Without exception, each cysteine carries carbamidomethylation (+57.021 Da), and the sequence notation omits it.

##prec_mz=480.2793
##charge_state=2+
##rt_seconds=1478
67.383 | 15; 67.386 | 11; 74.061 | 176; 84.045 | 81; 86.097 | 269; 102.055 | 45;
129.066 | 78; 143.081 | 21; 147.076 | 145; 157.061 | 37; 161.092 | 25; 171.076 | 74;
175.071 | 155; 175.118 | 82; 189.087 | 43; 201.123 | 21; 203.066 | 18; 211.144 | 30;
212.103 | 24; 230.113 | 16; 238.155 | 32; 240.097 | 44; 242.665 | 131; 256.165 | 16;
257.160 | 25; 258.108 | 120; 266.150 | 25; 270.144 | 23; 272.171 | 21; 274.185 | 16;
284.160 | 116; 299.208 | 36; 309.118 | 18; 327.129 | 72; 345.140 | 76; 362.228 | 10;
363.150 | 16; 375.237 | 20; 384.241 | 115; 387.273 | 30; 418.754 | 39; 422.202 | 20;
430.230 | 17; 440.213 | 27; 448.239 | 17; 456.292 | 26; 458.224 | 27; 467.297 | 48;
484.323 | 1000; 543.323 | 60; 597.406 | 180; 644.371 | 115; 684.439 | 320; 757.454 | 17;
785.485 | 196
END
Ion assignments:
mz,ion
175.118,y1
274.185,y2
387.273,y3
484.323,y4
242.665,y4²⁺
597.406,y5
299.208,y5²⁺
684.439,y6
785.485,y7
175.071,b2
363.150,b4
257.160,y2-NH3
467.297,y4-NH3
384.241,y7-H2O²⁺
157.061,b2-H2O
258.108,b3-H2O
345.140,b4-H2O
458.224,b5-H2O
147.076,a2
161.092,ST-CO internal
171.076,ST-H2O internal
189.087,ST internal
201.123,SL internal
211.144,LP internal
74.061,immonium T
86.097,immonium L/I
Call: SSTSLPIVR
Estimated probability: 99%
Competing matches: none in contention
PTMs: none; Precursor error: -0.7 ppm; Explained intensity: 76%; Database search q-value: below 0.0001; Neutral mass: 958.544 Da
Further peaks fit a co-eluting peptide: SDITSAIPR, charge 2, m/z 480.26; its peaks: b2 203.066, y2 272.171, y4 456.292, y5 543.323, y6 644.371, y7 757.454

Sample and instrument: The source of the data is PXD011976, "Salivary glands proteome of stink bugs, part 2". Sample: Nezara viridula. Sample conditions: material: salivary glands; sex and stage: mature female; extract: soluble protein extract, trypsin digest. Digestion: trypsin. Measurements were performed with Q Exactive Plus as the instrument.